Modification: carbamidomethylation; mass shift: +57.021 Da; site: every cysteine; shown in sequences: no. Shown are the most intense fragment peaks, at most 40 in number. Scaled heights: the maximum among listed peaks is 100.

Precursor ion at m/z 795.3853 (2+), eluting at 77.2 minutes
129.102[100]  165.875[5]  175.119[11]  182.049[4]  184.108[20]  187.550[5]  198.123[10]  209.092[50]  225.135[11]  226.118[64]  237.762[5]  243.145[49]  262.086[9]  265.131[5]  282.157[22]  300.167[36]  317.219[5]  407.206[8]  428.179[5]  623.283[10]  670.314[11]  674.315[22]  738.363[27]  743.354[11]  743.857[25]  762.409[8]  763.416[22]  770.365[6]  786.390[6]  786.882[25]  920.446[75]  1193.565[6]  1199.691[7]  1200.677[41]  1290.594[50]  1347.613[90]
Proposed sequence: NKGPSGEPSISEMTR - high, 99%
Modifications: none
Calculated monoisotopic mass: 1588.7515 Da
Intensity explained: 60%
Bond coverage: 8 of 14
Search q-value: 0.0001
From protein: Alkaline phosphatase (TRIADDRAFT_22012, B3RR73)
Protein positions: 261-275
Observed mass: 1588.756 Da
Residues whose order the peaks leave open: S5-E7, P8-I10, S11-E12, M13-T14
Assigned peaks:
129.102[100](?)  165.875[5](?)  175.119[11](y1)  182.049[4](?)  184.108[20](?)  187.550[5](?)  198.123[10](?)  209.092[50](?)  225.135[11](b2-H2O)  226.118[64](b2-NH3)  237.762[5](?)  243.145[49](b2)  262.086[9](?)  265.131[5](?)  282.157[22](b3-H2O)  300.167[36](b3)  317.219[5](?)  407.206[8](y3)  428.179[5](?)  623.283[10](y5)  670.314[11](b7)  674.315[22](y13++)  738.363[27](y14++)  743.354[11](?)  743.857[25](?)  762.409[8](?)  763.416[22](?)  770.365[6](?)  786.390[6](precursor-H2O++)  786.882[25](precursor-NH3++)  920.446[75](y8)  1193.565[6](y11)  1199.691[7](?)  1200.677[41](?)  1290.594[50](y12)  1347.613[90](y13)

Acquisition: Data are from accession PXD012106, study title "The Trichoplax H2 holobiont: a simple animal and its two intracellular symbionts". Derived from Trichoplax sp. H2. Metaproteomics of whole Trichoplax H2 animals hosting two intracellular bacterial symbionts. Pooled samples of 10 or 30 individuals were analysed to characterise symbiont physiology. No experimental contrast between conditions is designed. Conditions of this sample: material: whole animals. Proteolysis: trypsin. Acquisition: HCD on Q Exactive.